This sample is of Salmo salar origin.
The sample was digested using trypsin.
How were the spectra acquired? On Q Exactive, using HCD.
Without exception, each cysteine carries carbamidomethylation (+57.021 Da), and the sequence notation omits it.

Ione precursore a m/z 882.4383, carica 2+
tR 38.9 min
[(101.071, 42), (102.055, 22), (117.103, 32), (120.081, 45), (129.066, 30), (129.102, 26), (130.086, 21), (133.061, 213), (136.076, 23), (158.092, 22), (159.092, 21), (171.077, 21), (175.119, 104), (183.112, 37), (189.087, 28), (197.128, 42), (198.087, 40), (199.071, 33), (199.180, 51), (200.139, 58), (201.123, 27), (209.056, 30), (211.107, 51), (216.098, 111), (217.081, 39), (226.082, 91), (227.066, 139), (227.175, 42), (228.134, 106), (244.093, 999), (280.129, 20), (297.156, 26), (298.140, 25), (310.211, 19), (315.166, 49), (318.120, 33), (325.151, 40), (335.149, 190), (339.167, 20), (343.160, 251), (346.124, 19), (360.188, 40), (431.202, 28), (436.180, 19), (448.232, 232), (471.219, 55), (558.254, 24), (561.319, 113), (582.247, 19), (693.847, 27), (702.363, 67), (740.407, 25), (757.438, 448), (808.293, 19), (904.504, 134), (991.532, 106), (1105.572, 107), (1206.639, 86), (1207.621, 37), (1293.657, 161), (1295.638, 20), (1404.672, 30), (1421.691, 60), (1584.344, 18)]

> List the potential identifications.
  DQVQSTNSFPVIICR (prob. 99%)

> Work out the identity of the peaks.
{"Q immonium": 101.071, "F immonium": 120.081, "y1-NH3": 158.092, "internal-ST-H2O": 171.077, "y1": 175.119, "internal-ST": 189.087, "internal-PV": 197.128, "internal-II-CO": 199.180, "internal-QV-CO": 200.139, "a2": 216.098, "b2-H2O": 226.082, "b2-NH3": 227.066, "internal-II": 227.175, "internal-QV": 228.134, "b2": 244.093, "internal-PVI": 310.211, "a3": 315.166, "y2-NH3": 318.120, "b3-H2O": 325.151, "y2": 335.149, "b3": 343.160, "y3-NH3": 431.202, "y3": 448.232, "b4": 471.219, "b5": 558.254, "y4": 561.319, "y12-H2O++": 702.363, "y6-NH3": 740.407, "y6": 757.438, "y7": 904.504, "y8": 991.532, "y9": 1105.572, "y10": 1206.639, "y11": 1293.657, "y12-NH3": 1404.672}

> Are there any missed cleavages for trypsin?
There are none.

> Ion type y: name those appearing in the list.
y1, y2, y3, y4, y6, y7, y8, y9, y10 and y11.